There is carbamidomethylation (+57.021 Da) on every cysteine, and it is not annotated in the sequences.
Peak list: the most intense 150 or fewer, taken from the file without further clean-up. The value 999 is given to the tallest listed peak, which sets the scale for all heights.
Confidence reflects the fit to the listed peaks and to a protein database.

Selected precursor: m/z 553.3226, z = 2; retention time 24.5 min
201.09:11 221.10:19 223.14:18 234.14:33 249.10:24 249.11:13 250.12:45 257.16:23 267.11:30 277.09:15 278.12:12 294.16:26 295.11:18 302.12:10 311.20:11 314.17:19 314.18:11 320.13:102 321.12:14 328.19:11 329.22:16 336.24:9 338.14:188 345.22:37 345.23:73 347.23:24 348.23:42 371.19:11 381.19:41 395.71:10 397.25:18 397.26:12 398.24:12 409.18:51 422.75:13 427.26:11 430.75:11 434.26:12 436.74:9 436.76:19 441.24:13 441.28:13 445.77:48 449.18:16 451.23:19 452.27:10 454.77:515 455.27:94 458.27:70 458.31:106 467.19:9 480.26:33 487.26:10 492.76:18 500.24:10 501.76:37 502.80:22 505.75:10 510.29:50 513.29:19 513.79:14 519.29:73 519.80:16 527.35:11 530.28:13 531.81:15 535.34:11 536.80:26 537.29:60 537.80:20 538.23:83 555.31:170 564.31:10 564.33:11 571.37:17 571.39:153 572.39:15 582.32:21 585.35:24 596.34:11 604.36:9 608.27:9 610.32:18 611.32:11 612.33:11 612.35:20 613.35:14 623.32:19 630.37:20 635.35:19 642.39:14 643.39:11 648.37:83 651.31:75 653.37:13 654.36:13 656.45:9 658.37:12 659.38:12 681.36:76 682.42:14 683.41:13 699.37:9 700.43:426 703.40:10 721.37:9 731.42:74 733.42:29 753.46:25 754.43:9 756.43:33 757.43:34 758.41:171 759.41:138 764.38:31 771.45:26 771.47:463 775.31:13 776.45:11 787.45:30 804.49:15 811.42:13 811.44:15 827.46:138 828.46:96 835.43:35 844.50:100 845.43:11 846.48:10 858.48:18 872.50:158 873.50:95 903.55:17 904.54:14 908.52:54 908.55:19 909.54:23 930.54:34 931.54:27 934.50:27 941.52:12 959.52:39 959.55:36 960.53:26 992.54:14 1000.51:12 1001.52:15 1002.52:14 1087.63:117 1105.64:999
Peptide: TTVRPGFLSK
Match confidence: high
Modifications: none
Theoretical neutral mass: 1104.6291 Da
Intensity explained: 26%
Protein: Short chain dehydrogenase (CCNA_02422, A0A0H3CAL7)
Measured neutral mass: 1104.631 Da
Peak assignments: 234.14 (y2), 329.22 (y3-H2O), 347.23 (y3), 436.76 (b8 2+), 441.24 (b4-NH3), 452.27 (y8 2+), 458.27 (b4), 480.26 (b9 2+), 502.80 (y9 2+), 612.35 (b6), 613.35 (b6 M+1), 630.37 (y6-H2O), 648.37 (y6), 787.45 (y7-NH3), 804.49 (y7), 844.50 (a8), 872.50 (b8), 873.50 (b8 M+1), 903.55 (y8), 941.52 (b9-H2O), 959.52 (b9), 960.53 (b9 M+1), 1105.64 (precursor)

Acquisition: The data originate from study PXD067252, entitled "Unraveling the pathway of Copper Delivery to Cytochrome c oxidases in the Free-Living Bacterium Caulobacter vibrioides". Source species: Caulobacter vibrioides NA1000. Sample details: strain: NA1000; material: whole cells. Protein digestion was performed with trypsin. Acquired on timsTOF Pro.